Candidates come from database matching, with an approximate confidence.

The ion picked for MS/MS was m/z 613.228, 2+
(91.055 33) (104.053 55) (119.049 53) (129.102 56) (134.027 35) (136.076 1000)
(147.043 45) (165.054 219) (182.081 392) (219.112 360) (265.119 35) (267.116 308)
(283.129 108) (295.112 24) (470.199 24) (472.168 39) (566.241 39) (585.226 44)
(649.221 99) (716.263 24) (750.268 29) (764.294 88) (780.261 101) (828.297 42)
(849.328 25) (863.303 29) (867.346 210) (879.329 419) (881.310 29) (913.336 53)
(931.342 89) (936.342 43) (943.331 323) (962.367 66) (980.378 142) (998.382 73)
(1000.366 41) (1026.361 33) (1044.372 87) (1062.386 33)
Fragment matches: 182.08 [y1]; 283.13 [y2]; 931.34 [y7]; 1062.39 [y8]; 295.11 [b2]; 566.24 [b4]; 828.30 [b6]; 943.33 [b7]; 472.17 [b7++]; 1044.37 [b8]; 265.12 [y2-H2O]; 867.35 [y7-CH4SO]; 913.34 [y7-H2O]; 998.38 [y8-CH4SO]; 879.33 [b7-CH4SO]; 980.38 [b8-CH4SO]; 1026.36 [b8-H2O]; 267.12 [a2]; 104.05 [immonium M]; 136.08 [immonium Y]
Putative IDs:
#1 YMDRM[Oxidation]DDTY	99%
Formula: C50H72N12O20S2
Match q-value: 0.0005
Organism: Homo sapiens
Stretches of unproven order: D3-R4, M5-D6

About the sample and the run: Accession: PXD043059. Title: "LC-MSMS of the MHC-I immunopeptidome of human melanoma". Taxon: Homo sapiens. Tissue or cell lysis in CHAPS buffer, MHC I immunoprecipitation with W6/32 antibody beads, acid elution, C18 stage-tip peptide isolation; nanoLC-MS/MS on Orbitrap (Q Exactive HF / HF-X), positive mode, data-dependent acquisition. Recorded for this sample: extract: MHC class I immunoprecipitated peptides. The experiment did not involve protease digestion of the sample.